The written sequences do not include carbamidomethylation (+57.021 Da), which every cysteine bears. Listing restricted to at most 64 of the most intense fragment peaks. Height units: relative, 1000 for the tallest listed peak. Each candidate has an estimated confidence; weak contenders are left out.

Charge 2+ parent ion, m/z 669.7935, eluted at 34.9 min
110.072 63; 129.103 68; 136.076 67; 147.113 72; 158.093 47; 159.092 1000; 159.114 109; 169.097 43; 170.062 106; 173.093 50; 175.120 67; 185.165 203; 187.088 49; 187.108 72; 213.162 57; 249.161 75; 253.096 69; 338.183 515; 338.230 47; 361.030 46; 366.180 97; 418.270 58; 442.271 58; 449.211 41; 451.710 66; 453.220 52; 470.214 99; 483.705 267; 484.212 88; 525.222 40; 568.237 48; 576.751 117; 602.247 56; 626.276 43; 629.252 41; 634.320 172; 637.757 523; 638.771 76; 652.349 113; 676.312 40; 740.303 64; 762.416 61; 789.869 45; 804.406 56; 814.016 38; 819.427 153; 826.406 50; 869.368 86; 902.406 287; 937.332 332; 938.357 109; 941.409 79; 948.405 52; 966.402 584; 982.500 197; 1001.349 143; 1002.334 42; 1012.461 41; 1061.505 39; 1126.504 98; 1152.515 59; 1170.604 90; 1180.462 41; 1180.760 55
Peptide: SVWPENTM(+15.99)CAK
Match confidence: 99%
Elemental formula: C56H87N15O19S2
Monoisotopic mass: 1337.5744 Da
Share of listed intensity explained: 38%
Source protein: Protein 4.2 (EPB42, P16452)
Taxon: Homo sapiens
Assigned peaks: 147.113: y1 +K, 525.222: y4 +M(+15.99)CA, 626.276: y5 +T, 740.303: y6 +N, 966.402: y8 +PE, 483.705: y8(2+), 576.751: y9(2+) +W, 187.108: b2 +SV, 129.103: y1-H2O, 676.312: y6-CH4SO, 902.406: y8-CH4SO, 948.405: y8-H2O, 451.710: y8-CH4SO(2+), 568.237: y9-NH3(2+), 169.097: b2-H2O, 159.114: a2, 159.092: W immonium

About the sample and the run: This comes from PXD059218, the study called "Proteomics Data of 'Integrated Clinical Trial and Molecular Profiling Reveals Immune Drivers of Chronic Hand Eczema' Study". Organism: Homo sapiens. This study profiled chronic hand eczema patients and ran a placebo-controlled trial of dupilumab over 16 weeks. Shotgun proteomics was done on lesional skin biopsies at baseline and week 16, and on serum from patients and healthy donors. Experimental condition: material: skin. Proteolysis: trypsin. Note that the data were acquired on Orbitrap Exploris 480 with HCD fragmentation.